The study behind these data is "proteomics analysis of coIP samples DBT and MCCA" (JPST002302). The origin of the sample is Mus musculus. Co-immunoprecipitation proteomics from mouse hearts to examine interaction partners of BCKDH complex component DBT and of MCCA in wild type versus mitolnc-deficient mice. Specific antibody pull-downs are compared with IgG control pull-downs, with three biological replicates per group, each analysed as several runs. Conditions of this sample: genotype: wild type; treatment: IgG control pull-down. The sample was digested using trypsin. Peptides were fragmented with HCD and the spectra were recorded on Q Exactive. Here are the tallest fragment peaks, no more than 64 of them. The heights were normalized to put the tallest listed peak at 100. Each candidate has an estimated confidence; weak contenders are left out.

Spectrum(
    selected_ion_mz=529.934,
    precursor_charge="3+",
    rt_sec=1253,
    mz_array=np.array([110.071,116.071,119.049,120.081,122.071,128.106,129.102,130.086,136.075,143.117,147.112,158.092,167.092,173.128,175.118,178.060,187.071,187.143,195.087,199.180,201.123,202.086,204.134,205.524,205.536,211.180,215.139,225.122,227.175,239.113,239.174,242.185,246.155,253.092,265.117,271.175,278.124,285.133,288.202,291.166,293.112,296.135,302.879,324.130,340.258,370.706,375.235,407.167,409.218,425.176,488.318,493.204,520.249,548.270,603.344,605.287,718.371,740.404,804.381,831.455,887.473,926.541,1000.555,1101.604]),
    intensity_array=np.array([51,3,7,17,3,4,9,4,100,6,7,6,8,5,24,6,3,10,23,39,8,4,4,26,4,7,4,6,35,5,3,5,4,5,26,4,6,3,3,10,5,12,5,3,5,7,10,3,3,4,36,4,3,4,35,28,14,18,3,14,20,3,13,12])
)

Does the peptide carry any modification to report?
No, none.

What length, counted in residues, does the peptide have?
It contains 13 residues.

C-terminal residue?
Arginine, i.e. R.

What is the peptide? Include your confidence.
- YEGHTIFHDISLR | confident, 99%

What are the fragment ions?
imm Y (136.075), imm H (110.071), y4 (488.318), y5 (603.344), a2 (265.117), y1 (175.118), internal-GH (195.087), y7 (887.473), y6 (740.404), imm F (120.081), y8 (1000.555), internal-GHT (296.135), y9 (1101.604), internal-TI-CO (187.143), y3 (375.235), internal-GH-CO (167.092), internal-IS (201.123), y6 2+ (370.706), y1-NH3 (158.092), internal-GHT-H2O (278.124), internal-IS-CO (173.128), internal-HT (239.113), internal-HD (253.092), b2 (293.112), y2-NH3 (271.175), internal-EGHT (425.176), internal-TI (215.139), internal-GHTI (409.218), internal-EGH (324.130), internal-FH (285.133), y2 (288.202), internal-EG (187.071)

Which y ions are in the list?
y1, y2, y3, y4, y5, y6, y7, y8 and y9.

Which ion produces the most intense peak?
m/z 136.075 is due to imm Y, that is, the immonium ion of tyrosine.

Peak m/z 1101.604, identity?
Peak at m/z 1101.604, assigned y9: the last 9 residues (TIFHDISLR), charge 1+.